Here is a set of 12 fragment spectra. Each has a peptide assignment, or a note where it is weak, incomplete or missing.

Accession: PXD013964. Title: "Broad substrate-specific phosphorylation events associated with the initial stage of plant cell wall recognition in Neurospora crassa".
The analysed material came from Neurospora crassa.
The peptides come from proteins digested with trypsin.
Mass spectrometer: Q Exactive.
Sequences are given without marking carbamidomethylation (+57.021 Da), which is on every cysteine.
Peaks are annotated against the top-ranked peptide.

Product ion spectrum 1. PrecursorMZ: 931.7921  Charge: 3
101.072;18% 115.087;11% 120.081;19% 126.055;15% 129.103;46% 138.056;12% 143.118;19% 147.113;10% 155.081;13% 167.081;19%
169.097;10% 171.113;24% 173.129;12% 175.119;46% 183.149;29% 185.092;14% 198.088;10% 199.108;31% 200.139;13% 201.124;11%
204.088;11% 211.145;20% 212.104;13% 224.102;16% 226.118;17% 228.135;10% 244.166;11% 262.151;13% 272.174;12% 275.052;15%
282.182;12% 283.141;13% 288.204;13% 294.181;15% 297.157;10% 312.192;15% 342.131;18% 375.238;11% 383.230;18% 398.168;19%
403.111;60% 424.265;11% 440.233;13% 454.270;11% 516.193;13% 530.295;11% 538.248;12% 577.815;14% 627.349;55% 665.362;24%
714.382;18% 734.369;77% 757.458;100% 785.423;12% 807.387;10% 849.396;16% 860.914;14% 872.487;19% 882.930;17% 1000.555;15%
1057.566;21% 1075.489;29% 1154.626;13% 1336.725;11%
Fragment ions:
* 757.458 = y7
* 175.119 = y1
* 199.108 = b2
* 171.113 = a2
* 665.362 = b8-H3PO4
* 1057.566 = y11
* 872.487 = y8
* 398.168 = PGGAD internal
* 101.072 = immonium Q
* 383.230 = b4
* 1000.555 = y10
* 312.192 = b3
* 294.181 = b3-H2O
* 860.914 = y17++
* 577.815 = y12++
* 283.141 = PGGA internal
* 1154.626 = y12
* 288.204 = y2
* 212.104 = PGG internal
* 282.182 = PIA internal
* 454.270 = b5
* 1336.725 = y14-H3PO4
Best match: TPIAAGAT(ph)PIVQSALS(ph)PGGADPTTAVLR picked at isotope +1 - 0.85; else TPIAAGATPIVQS(ph)ALS(ph)PGGADPTTAVLR picked at isotope +1 - 0.10; else TPIAAGAT(ph)PIVQS(ph)ALSPGGADPTTAVLR picked at isotope +1 - 0.05
The doubt is over which residue is modified.
Modified residues: phosphorylation on T8 and phosphorylation on S16
Elemental formula: C115H196N32O44P2
Theoretical neutral mass: 2791.3558 Da
Explained intensity: 38%
Backbone bonds with an ion: 12 of 27
Measured neutral mass: 2792.354 Da (M+1 peak)

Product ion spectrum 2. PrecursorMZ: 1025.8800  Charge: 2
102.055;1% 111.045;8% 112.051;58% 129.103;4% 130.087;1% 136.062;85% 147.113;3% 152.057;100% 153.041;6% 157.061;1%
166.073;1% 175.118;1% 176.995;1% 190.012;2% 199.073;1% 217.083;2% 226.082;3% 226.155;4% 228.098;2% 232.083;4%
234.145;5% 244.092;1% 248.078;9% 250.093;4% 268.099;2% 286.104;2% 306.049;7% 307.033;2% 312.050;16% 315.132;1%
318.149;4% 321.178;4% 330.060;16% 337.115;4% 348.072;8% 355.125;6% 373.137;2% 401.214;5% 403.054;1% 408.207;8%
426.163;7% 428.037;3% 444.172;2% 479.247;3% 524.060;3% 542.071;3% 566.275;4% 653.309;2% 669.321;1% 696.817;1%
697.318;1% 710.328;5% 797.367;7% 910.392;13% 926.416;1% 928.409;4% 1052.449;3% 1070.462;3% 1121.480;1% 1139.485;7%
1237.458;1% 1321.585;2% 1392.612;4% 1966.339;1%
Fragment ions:
* 408.207 = y4
* 1139.485 = y13-H3PO4
* 797.367 = y9
* 710.328 = y8
* 234.145 = y2
* 321.178 = y3
* 566.275 = y6
* 129.103 = y1-H2O
* 1052.449 = y12-H2O
* 147.113 = y1
* 479.247 = y5
* 1070.462 = y12
* 373.137 = b4-H3PO4
* 444.172 = b5-H3PO4
* 286.104 = b3-H3PO4
* 653.309 = y7
* 217.083 = b2
* 926.416 = y10
* 102.055 = a1
* 1237.458 = y13
* 199.073 = b2-H2O
* 130.087 = y1-NH3
Best match: ESS(ph)SAASIS(ph)GSESGSSASSSK picked at isotope +1 - 0.35; else ESSS(ph)AASIS(ph)GSESGSSASSSK picked at isotope +1 - 0.30; else ESSSAAS(ph)IS(ph)GSESGSSASSSK picked at isotope +1 - 0.15; else another sequence or form - 0.20
The doubt is over which residue is modified.
Measured neutral mass: 2049.745 Da (M+1 peak)

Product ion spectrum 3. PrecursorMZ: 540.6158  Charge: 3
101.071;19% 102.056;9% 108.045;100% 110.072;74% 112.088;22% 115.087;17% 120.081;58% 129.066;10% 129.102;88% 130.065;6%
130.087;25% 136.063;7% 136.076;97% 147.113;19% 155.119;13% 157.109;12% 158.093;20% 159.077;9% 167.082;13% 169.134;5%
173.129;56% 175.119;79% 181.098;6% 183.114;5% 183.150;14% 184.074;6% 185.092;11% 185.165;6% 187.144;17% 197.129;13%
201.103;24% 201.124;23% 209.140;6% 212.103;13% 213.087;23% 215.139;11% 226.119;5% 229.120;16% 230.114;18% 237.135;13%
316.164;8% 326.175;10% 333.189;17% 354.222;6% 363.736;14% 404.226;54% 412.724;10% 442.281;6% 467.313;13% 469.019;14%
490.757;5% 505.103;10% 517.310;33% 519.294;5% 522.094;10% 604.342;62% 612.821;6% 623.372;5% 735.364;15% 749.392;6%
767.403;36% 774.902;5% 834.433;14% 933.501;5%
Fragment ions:
* 136.076 = immonium Y
* 175.119 = y1
* 604.342 = y6
* 404.226 = y4
* 767.403 = y7
* 517.310 = y5
* 112.088 = immonium R-NH3
* 158.093 = y1-NH3
* 230.114 = ASA internal
* 333.189 = y3
* 467.313 = b4-H3PO4
* 212.103 = ASA-H2O internal
* 157.109 = y1-H2O
* 316.164 = y3-NH3
* 354.222 = b3-H3PO4
* 749.392 = y7-H2O
Best match: RKS(ph)ISSIYSLASAR picked at isotope +1 - 0.65; else RKSIS(ph)SIYSLASAR picked at isotope +1 - 0.20; else RKSISS(ph)IYSLASAR picked at isotope +1 - 0.15
The doubt is over which residue is modified.
Measured neutral mass: 1618.826 Da (M+1 peak)

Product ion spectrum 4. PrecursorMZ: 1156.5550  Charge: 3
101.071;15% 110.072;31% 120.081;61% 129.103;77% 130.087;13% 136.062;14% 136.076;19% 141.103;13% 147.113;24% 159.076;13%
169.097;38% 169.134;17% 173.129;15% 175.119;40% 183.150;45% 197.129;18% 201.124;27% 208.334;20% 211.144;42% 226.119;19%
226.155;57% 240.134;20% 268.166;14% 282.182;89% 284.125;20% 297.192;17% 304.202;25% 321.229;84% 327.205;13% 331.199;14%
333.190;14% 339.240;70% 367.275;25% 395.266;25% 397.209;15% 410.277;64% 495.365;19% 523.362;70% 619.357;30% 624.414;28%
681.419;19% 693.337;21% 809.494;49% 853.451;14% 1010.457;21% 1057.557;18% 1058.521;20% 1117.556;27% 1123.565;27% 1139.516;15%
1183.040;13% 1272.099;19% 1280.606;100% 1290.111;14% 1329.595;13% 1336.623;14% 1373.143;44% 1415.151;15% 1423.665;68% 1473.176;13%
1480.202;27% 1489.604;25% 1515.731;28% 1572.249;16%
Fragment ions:
* 1280.606 = y25-H3PO4++
* 282.182 = PIA internal
* 321.229 = b3-H2O
* 339.240 = b3
* 523.362 = b5
* 1423.665 = y28-H3PO4++
* 410.277 = b4
* 226.155 = b2
* 809.494 = b8
* 183.150 = PI-CO internal
* 1373.143 = y27-H3PO4++
* 211.144 = PI internal
* 175.119 = y1
* 624.414 = b6
* 1515.731 = y30-H3PO4++
* 1123.565 = p-H3PO4+++
* 201.124 = SL internal
* 1480.202 = y29-H3PO4++
* 395.266 = PIAI internal
* 1010.457 = y19-H3PO4++
* 693.337 = y6
* 495.365 = a5
* 226.119 = QP internal
* 197.129 = b4-NH3++
* 1572.249 = y31-H3PO4++
* 101.071 = immonium Q
* 173.129 = SL-CO internal
* 333.190 = y3
* 159.076 = TG internal
* 1329.595 = y25++
Best match: KPIAITGQPVSGSLPRPPTSSGMSS(ph)MEQTMTGR picked at isotope +1 - 0.35; else KPIAITGQPVSGSLPRPPTSSGMS(ph)SMEQTMTGR picked at isotope +1 - 0.20; else KPIAITGQPVSGSLPRPPT(ph)SSGMSSMEQTMTGR picked at isotope +1 - 0.15; else KPIAITGQPVSGSLPRPPTSS(ph)GMSSMEQTMTGR picked at isotope +1 - 0.05; else another sequence or form - 0.25
The doubt is over which residue is modified.
Measured neutral mass: 3466.643 Da (M+1 peak)

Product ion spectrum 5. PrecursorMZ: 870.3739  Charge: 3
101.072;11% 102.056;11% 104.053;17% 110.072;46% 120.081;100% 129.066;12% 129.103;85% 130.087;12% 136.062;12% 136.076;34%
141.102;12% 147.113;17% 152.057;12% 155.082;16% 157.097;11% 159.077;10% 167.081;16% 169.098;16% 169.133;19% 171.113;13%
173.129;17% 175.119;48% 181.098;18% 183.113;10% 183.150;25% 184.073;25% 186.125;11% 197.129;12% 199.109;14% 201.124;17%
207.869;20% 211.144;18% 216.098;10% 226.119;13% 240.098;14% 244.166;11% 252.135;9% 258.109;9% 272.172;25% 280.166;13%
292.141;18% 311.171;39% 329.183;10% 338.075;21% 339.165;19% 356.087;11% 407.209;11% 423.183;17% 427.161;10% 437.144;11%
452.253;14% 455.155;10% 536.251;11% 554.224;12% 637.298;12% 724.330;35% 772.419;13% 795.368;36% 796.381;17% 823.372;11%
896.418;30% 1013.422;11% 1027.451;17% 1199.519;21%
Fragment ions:
* 175.119 = y1
* 110.072 = immonium H
* 795.368 = y7
* 724.330 = y6
* 896.418 = y8
* 1199.519 = y11
* 338.075 = b3-H2O
* 292.141 = PGH internal
* 104.053 = immonium M
* 1027.451 = y9
* 423.183 = PGHM internal
* 554.224 = PGHMM internal
* 637.298 = y5
* 102.056 = immonium E
* 407.209 = y3
* 356.087 = b3
* 437.144 = b4-H2O
* 536.251 = y4
* 427.161 = a4
* 455.155 = b4
* 258.109 = b3-H3PO4
Best match: S(ph)STVIPGHMMSSIGDMTASTEMTR picked at isotope +2 - 0.55; else SS(ph)TVIPGHMMSSIGDMTASTEMTR picked at isotope +2 - 0.25; else SST(ph)VIPGHMMSSIGDMTASTEMTR picked at isotope +2 - 0.05
The doubt is over which residue is modified.
Measured neutral mass: 2608.100 Da (M+2 peak)

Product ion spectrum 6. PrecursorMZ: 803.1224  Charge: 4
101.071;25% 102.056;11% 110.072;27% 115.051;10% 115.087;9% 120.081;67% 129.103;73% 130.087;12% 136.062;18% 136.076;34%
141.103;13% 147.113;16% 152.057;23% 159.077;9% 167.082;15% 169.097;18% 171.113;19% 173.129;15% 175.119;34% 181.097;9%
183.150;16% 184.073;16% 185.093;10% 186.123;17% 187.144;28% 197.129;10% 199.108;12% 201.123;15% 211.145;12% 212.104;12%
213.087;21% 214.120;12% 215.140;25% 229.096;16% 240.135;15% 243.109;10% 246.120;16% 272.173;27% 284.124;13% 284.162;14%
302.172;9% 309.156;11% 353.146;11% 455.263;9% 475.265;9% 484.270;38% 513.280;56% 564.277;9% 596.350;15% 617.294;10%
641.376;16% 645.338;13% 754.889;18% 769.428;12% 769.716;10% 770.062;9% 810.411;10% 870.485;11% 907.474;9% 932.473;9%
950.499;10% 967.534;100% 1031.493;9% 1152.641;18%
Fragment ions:
* 967.534 = y9
* 513.280 = y5
* 484.270 = y9++
* 175.119 = y1
* 136.076 = immonium Y
* 272.173 = y2
* 101.071 = immonium Q
* 641.376 = y6
* 229.096 = b3
* 284.162 = SVP internal
* 284.124 = PDA internal
* 769.428 = y7
* 102.056 = immonium E
* 870.485 = y8
* 950.499 = y9-NH3
* 115.051 = b2
* 475.265 = y9-H2O++
* 455.263 = PTQK internal
Best match: GGNQES(ph)TYSNRPKTGDPDASVPTQKPSGPR picked at isotope +1 - 0.25; else GGNQESTYSNRPKTGDPDAS(ph)VPTQKPSGPR picked at isotope +1 - 0.15; else GGNQESTYS(ph)NRPKTGDPDASVPTQKPSGPR picked at isotope +1 - 0.15; else GGNQESTYSNRPKT(ph)GDPDASVPTQKPSGPR picked at isotope +1 - 0.10; else another sequence or form - 0.35
The doubt is over which residue is modified.
Measured neutral mass: 3208.460 Da (M+1 peak)

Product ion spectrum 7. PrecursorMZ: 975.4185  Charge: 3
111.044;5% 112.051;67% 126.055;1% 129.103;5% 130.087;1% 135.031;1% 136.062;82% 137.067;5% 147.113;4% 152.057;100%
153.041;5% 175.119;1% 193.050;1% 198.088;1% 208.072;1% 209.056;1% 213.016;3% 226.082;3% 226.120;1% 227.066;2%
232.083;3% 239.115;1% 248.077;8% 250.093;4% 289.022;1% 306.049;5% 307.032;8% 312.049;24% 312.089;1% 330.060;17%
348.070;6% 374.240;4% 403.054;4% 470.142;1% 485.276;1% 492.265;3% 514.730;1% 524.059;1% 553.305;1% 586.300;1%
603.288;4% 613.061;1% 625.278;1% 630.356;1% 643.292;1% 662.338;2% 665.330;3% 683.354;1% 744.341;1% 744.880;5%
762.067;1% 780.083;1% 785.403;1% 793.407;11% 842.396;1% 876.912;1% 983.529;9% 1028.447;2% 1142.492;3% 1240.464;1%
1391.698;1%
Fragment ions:
* 793.407 = y15-H3PO4++
* 983.529 = y9
* 744.880 = y14-H3PO4++
* 129.103 = y1-H2O
* 374.240 = y4
* 147.113 = y1
* 1142.492 = b11-H3PO4
* 492.265 = y9++
* 1028.447 = b10-H3PO4
* 643.292 = b6
* 130.087 = y1-NH3
* 625.278 = b6-H2O
* 744.341 = b7
* 1240.464 = b11
* 630.356 = y6
* 485.276 = y5-NH3
* 1391.698 = y13-H3PO4
* 842.396 = y15++
* 514.730 = b10-H3PO4++
Best match: TMTHTATS(ph)NTNPPPS(ph)NQPQQQQGGIK picked at isotope +1 - 0.60; else TMTHTATSNT(ph)NPPPS(ph)NQPQQQQGGIK picked at isotope +1 - 0.20; else TMTHTAT(ph)SNTNPPPS(ph)NQPQQQQGGIK picked at isotope +1 - 0.05; else another sequence or form - 0.15
The doubt is over which residue is modified.
Measured neutral mass: 2923.234 Da (M+1 peak)

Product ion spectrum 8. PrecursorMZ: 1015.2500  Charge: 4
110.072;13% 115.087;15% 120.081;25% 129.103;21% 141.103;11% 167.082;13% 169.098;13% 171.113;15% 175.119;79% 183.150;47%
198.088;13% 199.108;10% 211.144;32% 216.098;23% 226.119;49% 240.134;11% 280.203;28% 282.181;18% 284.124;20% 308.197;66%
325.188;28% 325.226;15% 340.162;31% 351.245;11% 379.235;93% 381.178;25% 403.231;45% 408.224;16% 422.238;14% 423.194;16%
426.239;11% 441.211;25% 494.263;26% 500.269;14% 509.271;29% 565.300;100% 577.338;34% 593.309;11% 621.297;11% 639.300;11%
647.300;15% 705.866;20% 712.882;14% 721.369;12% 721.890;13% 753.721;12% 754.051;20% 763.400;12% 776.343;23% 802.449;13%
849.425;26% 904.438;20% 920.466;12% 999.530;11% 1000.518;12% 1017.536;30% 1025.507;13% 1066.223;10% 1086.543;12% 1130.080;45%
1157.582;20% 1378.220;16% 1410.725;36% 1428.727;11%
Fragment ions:
* 565.300 = b6
* 379.235 = PPIA internal
* 175.119 = y1
* 308.197 = PPI internal
* 226.119 = PQ internal
* 183.150 = PI-CO internal
* 403.231 = y3
* 1130.080 = y21-H3PO4++
* 1410.725 = y13-H3PO4
* 577.338 = PPIAPT internal
* 211.144 = PI internal
* 340.162 = PQN internal
* 509.271 = y8++
* 325.188 = PLN internal
* 494.263 = b5
* 381.178 = b4
* 441.211 = TPQN internal
* 216.098 = NT internal
* 776.343 = y6
* 284.124 = b3
* 705.866 = y13-H3PO4++
* 1157.582 = y10-H3PO4
* 904.438 = y7
* 282.181 = PIA internal
* 1378.220 = y26-H3PO4++
* 647.300 = y5
* 171.113 = VA internal
* 500.269 = IKEE internal
* 169.098 = AP internal
* 198.088 = NT-H2O internal
* 110.072 = immonium H
* 1086.543 = y9-H3PO4
* 763.400 = b8
* 1428.727 = y27-H3PO4++
* 593.309 = PISSHA internal
* 426.239 = NTPL internal
* 141.103 = AP-CO internal
* 199.108 = PT internal
Best match: ADPPIAPTPQNTPLNTAPISSHAQQPGVAS(ph)IKEEDLDR picked at isotope +2 - 0.90
Modified residues: phosphorylation on S30
Elemental formula: C171H276N49O63P
Theoretical neutral mass: 4054.9637 Da
Explained intensity: 73%
Backbone bonds with an ion: 11 of 37
Measured neutral mass: 4056.971 Da (M+2 peak)

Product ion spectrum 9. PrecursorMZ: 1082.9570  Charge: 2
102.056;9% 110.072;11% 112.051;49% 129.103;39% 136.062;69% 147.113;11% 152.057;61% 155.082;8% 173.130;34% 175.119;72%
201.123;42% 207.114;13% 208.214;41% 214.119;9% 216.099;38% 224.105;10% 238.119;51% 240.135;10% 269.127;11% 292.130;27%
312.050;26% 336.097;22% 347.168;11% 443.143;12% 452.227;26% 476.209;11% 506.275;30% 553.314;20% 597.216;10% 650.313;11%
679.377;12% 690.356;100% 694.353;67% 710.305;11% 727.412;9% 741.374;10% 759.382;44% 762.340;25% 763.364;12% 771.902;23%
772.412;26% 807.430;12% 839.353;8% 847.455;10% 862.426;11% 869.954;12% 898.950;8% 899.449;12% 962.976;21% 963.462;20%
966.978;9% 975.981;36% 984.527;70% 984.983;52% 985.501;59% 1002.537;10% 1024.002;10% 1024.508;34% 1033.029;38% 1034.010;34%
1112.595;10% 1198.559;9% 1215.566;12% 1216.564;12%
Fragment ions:
* 175.119 = y1
* 201.123 = b2
* 173.130 = a2
* 762.340 = y7
* 1216.564 = y12-H2O 13C
* 1215.566 = y12-H2O
* 347.168 = y3
* 476.209 = y4
* 102.056 = immonium E
Best match: SLVNT(ph)PGT(ph)PSSTVSAQEGDR picked at isotope +2 - 0.15; else SLVNT(ph)PGTPSST(ph)VSAQEGDR picked at isotope +2 - 0.10; else SLVNT(ph)PGTPSS(ph)TVSAQEGDR picked at isotope +2 - 0.10; else another sequence or form - 0.65
The doubt is over which residue is modified.
Measured neutral mass: 2163.899 Da (M+2 peak)

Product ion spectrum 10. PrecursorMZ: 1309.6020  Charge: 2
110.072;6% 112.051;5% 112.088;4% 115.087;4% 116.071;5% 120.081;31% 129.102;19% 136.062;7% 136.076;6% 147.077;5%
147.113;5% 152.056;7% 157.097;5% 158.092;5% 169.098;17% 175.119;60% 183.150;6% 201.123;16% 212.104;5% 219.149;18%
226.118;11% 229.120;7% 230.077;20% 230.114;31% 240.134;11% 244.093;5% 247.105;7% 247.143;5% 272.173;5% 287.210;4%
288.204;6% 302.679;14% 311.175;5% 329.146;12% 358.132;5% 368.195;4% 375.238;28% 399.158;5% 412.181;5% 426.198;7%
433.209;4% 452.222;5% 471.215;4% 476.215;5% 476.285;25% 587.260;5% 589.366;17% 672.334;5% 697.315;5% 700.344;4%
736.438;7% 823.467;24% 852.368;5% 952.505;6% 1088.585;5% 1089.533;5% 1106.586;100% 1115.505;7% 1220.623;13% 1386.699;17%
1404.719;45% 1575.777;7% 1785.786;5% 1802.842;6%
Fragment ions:
* 1106.586 = y10
* 175.119 = y1
* 1404.719 = y13
* 120.081 = immonium F
* 375.238 = y3
* 476.285 = y4
* 823.467 = y7
* 230.077 = GGD internal
* 129.102 = VG-CO internal
* 219.149 = a2
* 1386.699 = y13-H2O
* 589.366 = y5
* 201.123 = SI internal
* 1220.623 = y11
* 329.146 = VGGD internal
* 1575.777 = y15
* 1115.505 = b12-H3PO4
* 736.438 = y6
* 288.204 = y2
* 1802.842 = y18-H3PO4
* 952.505 = y8
* 244.093 = DQ internal
* 476.215 = b5
* 212.104 = NP internal
* 247.143 = b2
* 157.097 = VG internal
* 158.092 = y1-NH3
* 1088.585 = y10-H2O
* 112.088 = immonium R-NH3
Best match: FVGGDQLGS(ph)TGNPSNPGESFLTSIR picked at isotope +1 - 0.65; else FVGGDQLGST(ph)GNPSNPGESFLTSIR picked at isotope +1 - 0.35
The doubt is over which residue is modified.
Measured neutral mass: 2617.189 Da (M+1 peak)

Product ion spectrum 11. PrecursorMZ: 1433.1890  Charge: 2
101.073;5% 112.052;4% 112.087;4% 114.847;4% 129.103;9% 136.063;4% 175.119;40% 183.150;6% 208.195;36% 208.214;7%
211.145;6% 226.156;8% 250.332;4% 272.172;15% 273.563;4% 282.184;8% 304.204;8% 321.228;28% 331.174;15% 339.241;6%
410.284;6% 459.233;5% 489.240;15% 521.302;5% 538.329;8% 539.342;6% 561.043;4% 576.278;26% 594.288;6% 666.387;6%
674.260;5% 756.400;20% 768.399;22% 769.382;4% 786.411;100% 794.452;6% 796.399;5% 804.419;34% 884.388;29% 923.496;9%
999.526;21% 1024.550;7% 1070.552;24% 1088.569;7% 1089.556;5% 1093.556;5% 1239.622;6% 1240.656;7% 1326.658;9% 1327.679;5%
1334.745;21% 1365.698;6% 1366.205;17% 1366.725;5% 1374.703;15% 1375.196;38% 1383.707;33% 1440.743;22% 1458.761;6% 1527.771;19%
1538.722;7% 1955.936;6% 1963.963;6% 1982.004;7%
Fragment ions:
* 786.411 = y8-H3PO4
* 175.119 = y1
* 1383.707 = p-H3PO4++
* 884.388 = y8
* 321.228 = b3-H2O
* 576.278 = y6-H3PO4
* 1070.552 = y12-H3PO4
* 1440.743 = y16-H3PO4
* 999.526 = y11-H3PO4
* 1527.771 = y17-H3PO4
* 331.174 = y3-H3PO4
* 489.240 = y5-H3PO4
* 1326.658 = b12
* 923.496 = b8
* 282.184 = PLA internal
* 538.329 = b5
* 226.156 = b2
* 1538.722 = y16
* 1024.550 = b9
* 794.452 = b7
* 410.284 = b4
* 1239.622 = b11
* 1963.963 = b20-NH3
* 666.387 = b6
* 211.145 = PL internal
* 339.241 = b3
* 183.150 = PL-CO internal
* 1093.556 = b10-H2O
* 521.302 = b5-NH3
* 674.260 = y6
* 112.087 = immonium R-NH3
Best match: KPLAQQQETSQSPSSVAGGVPLSGTSS(ph)R picked at isotope +1 - 0.70; else KPLAQQQETSQSPSSVAGGVPLSGTS(ph)SR picked at isotope +1 - 0.25
The doubt is over which residue is modified.
Measured neutral mass: 2864.363 Da (M+1 peak)

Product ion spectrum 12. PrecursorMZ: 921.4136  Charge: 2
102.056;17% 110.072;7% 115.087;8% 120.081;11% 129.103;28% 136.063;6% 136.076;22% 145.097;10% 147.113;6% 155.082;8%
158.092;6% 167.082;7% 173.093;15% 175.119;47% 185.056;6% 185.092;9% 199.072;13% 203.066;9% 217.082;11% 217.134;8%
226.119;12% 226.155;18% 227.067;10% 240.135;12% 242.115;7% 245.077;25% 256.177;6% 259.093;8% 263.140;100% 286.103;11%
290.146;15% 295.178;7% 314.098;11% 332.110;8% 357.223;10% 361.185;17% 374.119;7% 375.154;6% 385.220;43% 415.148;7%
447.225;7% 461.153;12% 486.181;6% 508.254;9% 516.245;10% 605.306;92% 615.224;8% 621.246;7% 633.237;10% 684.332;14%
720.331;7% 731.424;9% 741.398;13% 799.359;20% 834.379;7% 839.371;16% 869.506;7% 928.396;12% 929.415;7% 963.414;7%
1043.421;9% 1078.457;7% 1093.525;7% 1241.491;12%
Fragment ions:
* 263.140 = y2
* 605.306 = y10++
* 102.056 = immonium E
* 839.371 = y7
* 173.093 = b2
* 741.398 = y7-H3PO4
* 461.153 = SDEE internal
* 120.081 = immonium F
* 314.098 = SDE-H2O internal
* 516.245 = y5-H3PO4
* 145.097 = a2
* 633.237 = b6
* 615.224 = b6-H2O
* 155.082 = b2-H2O
* 332.110 = SDE internal
* 374.119 = DEE internal
* 242.115 = b3-H2O
* 447.225 = y4
* 375.154 = b4
* 486.181 = b5-H2O
Best match: ATSDEEIEKPKS(ph)PSPF - 0.85; else another sequence or form - 0.15
Modified residues: phosphorylation on S12
Elemental formula: C77H121N18O32P
Theoretical neutral mass: 1840.8132 Da
Explained intensity: 41%
Backbone bonds with an ion: 6 of 15
Measured neutral mass: 1840.813 Da